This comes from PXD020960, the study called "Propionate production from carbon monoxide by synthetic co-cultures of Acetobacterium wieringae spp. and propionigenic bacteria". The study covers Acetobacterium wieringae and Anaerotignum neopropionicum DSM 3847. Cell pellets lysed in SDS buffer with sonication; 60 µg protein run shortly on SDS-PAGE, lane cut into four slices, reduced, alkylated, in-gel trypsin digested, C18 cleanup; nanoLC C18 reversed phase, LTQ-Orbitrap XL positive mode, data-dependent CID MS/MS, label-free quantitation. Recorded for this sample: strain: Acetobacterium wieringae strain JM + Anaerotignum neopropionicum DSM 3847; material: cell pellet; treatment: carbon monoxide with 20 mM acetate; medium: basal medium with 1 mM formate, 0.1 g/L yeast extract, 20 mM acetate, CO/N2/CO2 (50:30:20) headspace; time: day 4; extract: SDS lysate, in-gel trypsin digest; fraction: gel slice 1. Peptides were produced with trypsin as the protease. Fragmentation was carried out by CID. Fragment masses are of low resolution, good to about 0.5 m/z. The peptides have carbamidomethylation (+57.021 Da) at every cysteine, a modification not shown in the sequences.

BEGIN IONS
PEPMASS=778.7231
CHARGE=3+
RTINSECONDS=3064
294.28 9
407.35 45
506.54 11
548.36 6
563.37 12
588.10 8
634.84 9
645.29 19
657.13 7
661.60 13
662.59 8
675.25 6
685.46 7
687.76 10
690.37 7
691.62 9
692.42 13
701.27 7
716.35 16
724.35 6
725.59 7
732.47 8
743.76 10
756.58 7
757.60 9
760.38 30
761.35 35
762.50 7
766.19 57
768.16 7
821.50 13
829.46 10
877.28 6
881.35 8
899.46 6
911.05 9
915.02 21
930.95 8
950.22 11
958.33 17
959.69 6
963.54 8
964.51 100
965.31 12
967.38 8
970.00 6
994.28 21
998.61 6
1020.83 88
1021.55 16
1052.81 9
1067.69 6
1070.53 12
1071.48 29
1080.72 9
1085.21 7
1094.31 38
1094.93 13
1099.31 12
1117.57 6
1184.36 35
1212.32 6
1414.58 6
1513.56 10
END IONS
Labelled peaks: y(2)+ (294.28), y(3)+ (407.35), y(5)+ (563.37), y(6)+ (692.42), y(7)+ (821.50), y(9)+ (1021.55), y(18)++ (994.28), y(19)++ (1067.69), b(6)+ (645.29), b(7)+ (716.35), b(8)+ (829.46), b(9)+ (958.33), b(10)+ (1071.48), b(14)++ (757.60), b(17)++ (915.02), b(18)++ (964.51), b(19)++ (1020.83), b(20)++ (1094.31)
ID: AEM[Oxidation]PAEAIEIIEAEEEGVIFK (high)
Mods: oxidation on M3 | Elemental formula: C103H164N22O37S | Precursor mass error: +5.4 ppm | Share of listed intensity explained: 49% | Order not shown by the fragments: A1-E2, P4-E6, I11-E12, A13-E14